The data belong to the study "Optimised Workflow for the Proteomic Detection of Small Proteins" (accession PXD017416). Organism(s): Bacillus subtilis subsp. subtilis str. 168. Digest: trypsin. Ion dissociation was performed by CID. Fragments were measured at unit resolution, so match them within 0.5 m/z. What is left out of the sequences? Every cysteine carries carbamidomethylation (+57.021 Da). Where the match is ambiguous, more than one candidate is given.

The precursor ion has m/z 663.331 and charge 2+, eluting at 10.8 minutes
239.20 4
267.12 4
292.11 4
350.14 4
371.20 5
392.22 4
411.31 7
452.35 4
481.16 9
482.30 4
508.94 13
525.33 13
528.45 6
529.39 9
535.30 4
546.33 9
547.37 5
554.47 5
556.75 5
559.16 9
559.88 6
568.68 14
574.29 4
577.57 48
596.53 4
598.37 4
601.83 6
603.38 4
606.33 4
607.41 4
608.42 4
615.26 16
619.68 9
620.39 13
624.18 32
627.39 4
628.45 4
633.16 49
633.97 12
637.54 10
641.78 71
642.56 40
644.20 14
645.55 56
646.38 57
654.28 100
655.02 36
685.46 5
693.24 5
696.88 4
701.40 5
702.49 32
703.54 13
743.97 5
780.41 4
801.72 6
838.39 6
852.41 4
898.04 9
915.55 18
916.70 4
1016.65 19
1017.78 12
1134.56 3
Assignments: y4 = 528.45 | y5 = 615.26 | y6 = 702.49 | y8 = 915.55 | y9 = 1016.65 | y9^2 = 508.94 | y10^2 = 577.57 | b3 = 411.31 | b4 = 525.33 | b5 = 624.18 | y5-17 = 598.37 | y6-17 = 685.46 | b2-18 = 292.11 | b5-18 = 606.33 | b6-18 = 693.24 | b7-18 = 780.41 | b10-17 = 1134.56 | p-18^2 = 654.28 | y6+i = 703.54 | y8+i = 916.70 | y9+i = 1017.78
Possible sequences: {"[+43.0058]-EHTNVSSPQKR": "80%"}
Neutral mass: 1324.647 Da